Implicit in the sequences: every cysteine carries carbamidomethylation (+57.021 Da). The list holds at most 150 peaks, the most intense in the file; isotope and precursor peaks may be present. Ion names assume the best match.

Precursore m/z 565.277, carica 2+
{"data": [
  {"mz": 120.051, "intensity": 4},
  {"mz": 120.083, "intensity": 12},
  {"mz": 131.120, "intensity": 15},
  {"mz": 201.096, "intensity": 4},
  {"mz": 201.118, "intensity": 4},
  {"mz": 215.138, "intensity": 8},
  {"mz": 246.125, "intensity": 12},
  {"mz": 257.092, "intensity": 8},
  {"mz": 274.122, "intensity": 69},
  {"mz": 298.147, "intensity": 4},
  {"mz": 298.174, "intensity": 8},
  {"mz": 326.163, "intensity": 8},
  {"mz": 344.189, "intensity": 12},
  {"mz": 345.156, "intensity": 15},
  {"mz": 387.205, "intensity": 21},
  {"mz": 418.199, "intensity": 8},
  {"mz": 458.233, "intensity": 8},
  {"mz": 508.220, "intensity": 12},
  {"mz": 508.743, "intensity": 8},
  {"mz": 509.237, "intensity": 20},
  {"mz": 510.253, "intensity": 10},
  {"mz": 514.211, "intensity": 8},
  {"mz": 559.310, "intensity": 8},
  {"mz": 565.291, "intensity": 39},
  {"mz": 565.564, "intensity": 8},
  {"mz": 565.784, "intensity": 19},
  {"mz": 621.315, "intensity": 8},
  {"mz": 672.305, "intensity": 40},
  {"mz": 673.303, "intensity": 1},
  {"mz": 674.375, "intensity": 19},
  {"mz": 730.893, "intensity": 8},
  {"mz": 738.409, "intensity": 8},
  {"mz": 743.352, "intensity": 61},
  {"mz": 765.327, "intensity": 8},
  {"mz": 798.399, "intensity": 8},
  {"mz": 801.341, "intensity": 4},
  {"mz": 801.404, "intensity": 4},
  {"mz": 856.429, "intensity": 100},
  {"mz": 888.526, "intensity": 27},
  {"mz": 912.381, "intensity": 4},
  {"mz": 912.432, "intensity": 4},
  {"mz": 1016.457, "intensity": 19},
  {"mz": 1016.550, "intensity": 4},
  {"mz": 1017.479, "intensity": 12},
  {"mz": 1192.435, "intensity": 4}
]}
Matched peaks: 246.125 -> a2; 274.122 -> b2; 345.156 -> int. CIA; 387.205 -> b3; 508.220 -> int. CIAY; 508.743 -> y8^2; 509.237 -> y4; 621.315 -> b5; 672.305 -> y5; 673.303 -> y5+i; 743.352 -> y6; 856.429 -> y7; 1016.457 -> y8
Best hit: LCIAYGNYR - secure
Chemical formula: C50H76N14O14S
Share of listed intensity explained: 56%
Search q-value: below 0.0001
Measured neutral mass: 1128.539 Da
Residues whose order the peaks leave open: G6-R9

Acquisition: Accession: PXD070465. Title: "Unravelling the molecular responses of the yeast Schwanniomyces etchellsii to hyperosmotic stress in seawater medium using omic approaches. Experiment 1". Sample details: organism: Schwanniomyces etchellsii; strain: CECT 11406; material: yeast cells. Proteins were cut into peptides with trypsin. The spectra were recorded on TripleTOF 6600+.